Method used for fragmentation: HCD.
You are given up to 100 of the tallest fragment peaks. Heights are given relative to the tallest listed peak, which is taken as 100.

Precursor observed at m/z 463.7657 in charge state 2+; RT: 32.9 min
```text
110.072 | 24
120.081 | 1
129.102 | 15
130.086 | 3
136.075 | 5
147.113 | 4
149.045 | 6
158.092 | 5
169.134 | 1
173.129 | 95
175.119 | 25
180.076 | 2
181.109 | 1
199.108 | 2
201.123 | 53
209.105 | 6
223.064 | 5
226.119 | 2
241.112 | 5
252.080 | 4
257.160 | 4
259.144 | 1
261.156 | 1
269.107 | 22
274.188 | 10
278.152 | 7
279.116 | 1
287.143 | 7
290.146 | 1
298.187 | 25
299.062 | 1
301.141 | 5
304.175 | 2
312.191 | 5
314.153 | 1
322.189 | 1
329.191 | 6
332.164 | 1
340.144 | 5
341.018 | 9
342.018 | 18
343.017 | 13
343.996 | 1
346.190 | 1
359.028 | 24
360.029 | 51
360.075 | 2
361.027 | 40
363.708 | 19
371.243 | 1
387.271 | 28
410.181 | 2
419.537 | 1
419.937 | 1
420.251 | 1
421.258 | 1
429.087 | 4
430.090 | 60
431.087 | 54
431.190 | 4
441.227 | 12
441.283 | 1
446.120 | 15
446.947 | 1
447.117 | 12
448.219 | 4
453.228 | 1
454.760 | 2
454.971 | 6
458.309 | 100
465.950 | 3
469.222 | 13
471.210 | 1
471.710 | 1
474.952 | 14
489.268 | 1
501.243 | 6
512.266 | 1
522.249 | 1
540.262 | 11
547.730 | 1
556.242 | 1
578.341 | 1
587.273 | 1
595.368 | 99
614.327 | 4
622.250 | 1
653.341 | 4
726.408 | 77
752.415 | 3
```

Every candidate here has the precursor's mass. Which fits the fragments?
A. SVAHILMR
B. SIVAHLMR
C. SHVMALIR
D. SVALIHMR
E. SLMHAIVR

E, namely SLMHAIVR.

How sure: very strong
Marked peaks:
458.31,y4
595.37,y5
173.13,a2
726.41,y6
201.12,b2
387.27,y3
175.12,y1
298.19,y5++
110.07,Imm-H
269.11,internal MH
363.71,y6++
469.22,b4
441.23,a4
540.26,b5
274.19,y2
209.11,internal HA
241.11,internal MH-CO
340.14,internal MHA
158.09,y1-NH3
653.34,b6
257.16,y2-NH3
752.42,b7
454.76,p-H2O++
421.26,internal HAIV
512.27,a5
522.25,b5-H2O
332.16,b3
420.25,y7++
441.28,y4-NH3
314.15,b3-H2O
578.34,y5-NH3
181.11,internal HA-CO
322.19,internal HAI
453.23,internal LMHA